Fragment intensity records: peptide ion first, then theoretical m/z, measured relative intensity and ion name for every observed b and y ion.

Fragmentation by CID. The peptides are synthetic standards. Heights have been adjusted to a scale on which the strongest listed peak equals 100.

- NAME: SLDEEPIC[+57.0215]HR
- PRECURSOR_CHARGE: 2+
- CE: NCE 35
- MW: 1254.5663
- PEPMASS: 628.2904
No.        m/z        I          Ion
1          201.123    3          b2
2          312.178    5          y2
3          316.150    7          b3
4          341.676    6          y5(2+)
5          406.198    1          y6(2+)
6          445.193    6          b4
7          470.719    9          y7(2+)
8          472.209    16         y3
9          528.232    33         y8(2+)
10         574.235    9          b5
11         584.774    2          y9(2+)
12         585.293    4          y4
13         682.345    100        y5
14         784.372    3          b7
15         811.388    21         y6
16         940.431    7          y7
17         944.403    2          b8
18         1055.458   12         y8
19         1081.462   4          b9

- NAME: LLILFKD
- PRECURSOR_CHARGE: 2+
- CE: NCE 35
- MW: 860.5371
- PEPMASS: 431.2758
No.        m/z        I          Ion
1          134.045    3          y1
2          227.175    47         b2
3          262.140    2          y2
4          318.192    9          y5(2+)
5          340.259    21         b3
6          364.757    21         b6(2+)
7          374.734    1          y6(2+)
8          409.208    26         y3
9          453.344    9          b4
10         522.292    32         y4
11         600.412    9          b5
12         635.376    100        y5
13         728.507    12         b6
14         748.460    3          y6

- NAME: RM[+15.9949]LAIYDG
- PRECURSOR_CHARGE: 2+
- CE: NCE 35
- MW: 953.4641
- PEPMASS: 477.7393
No.        m/z        I          Ion
1          191.066    20         y2
2          304.144    1          b2
3          354.130    45         y3
4          382.710    14         b6(2+)
5          417.228    4          b3
6          440.223    81         b7(2+)
7          467.214    8          y4
8          488.265    13         b4
9          538.251    2          y5
10         601.349    100        b5
11         764.412    49         b6

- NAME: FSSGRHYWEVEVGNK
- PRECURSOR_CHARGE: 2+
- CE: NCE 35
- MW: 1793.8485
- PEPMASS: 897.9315
No.        m/z        I          Ion
1          261.156    3          y2
2          318.177    25         y3
3          417.246    41         y4
4          418.196    11         b7(2+)
5          511.236    9          b8(2+)
6          535.262    16         b5
7          546.288    33         y5
8          562.275    1          y9(2+)
9          575.757    21         b9(2+)
10         625.291    30         b10(2+)
11         645.357    36         y6
12         672.321    14         b6
13         689.812    100        b11(2+)
14         708.855    5          y11(2+)
15         737.365    7          y12(2+)
16         739.347    53         b12(2+)
17         767.857    30         b13(2+)
18         774.399    24         y7
19         780.881    17         y13(2+)
20         824.879    74         b14(2+)
21         835.385    47         b7
22         960.479    28         y8
23         1021.464   42         b8
24         1123.542   16         y9
25         1150.506   67         b9
26         1249.575   74         b10
27         1260.601   17         y10
28         1378.617   82         b11
29         1477.686   51         b12
30         1534.707   13         b13
31         1648.750   4          b14

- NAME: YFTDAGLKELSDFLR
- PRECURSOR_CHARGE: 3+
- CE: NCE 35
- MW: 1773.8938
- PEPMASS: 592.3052
No.        m/z        I          Ion
1          311.139    20         b2
2          412.187    2          b3
3          435.271    6          y3
4          504.280    4          y8(2+)
5          513.251    2          b9(2+)
6          527.214    2          b4
7          550.298    5          y4
8          560.822    4          y9(2+)
9          569.793    4          b10(2+)
10         624.851    14         y11(2+)
11         637.330    17         y5
12         670.822    1          b12(2+)
13         682.364    15         y12(2+)
14         732.888    100        y13(2+)
15         750.414    7          y6
16         768.356    2          b7
17         806.422    21         y14(2+)
18         879.457    6          y7
19         1025.494   2          b9

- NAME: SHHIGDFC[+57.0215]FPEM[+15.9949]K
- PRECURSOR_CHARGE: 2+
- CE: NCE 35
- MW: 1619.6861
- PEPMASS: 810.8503
No.        m/z        I          Ion
1          294.148    4          y2
2          362.157    14         b3
3          397.683    2          b7(2+)
4          414.175    4          y6(2+)
5          423.191    9          y3
6          475.241    16         b4
7          520.244    26         y4
8          532.263    4          b5
9          545.223    1          y8(2+)
10         551.232    2          b9(2+)
11         573.733    4          y9(2+)
12         599.759    2          b10(2+)
13         630.275    3          y10(2+)
14         647.290    21         b6
15         664.280    7          b11(2+)
16         667.312    31         y5
17         698.805    100        y11(2+)
18         737.798    11         b12(2+)
19         767.334    9          y12(2+)
20         794.358    10         b7
21         827.343    6          y6
22         954.389    9          b8
23         974.411    24         y7
24         1089.438   7          y8
25         1101.457   44         b9
26         1146.459   59         y9
27         1198.510   2          b10
28         1259.543   24         y10
29         1327.552   9          b11
30         1396.602   27         y11
31         1474.588   1          b12

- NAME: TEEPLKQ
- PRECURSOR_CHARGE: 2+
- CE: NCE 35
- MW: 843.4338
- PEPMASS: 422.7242
No.        m/z        I          Ion
1          147.076    13         y1
2          231.098    70         b2
3          275.171    11         y2
4          349.690    2          b6(2+)
5          360.140    46         b3
6          372.200    2          y6(2+)
7          388.255    2          y3
8          485.308    72         y4
9          570.277    9          b5
10         614.351    100        y5
11         698.372    13         b6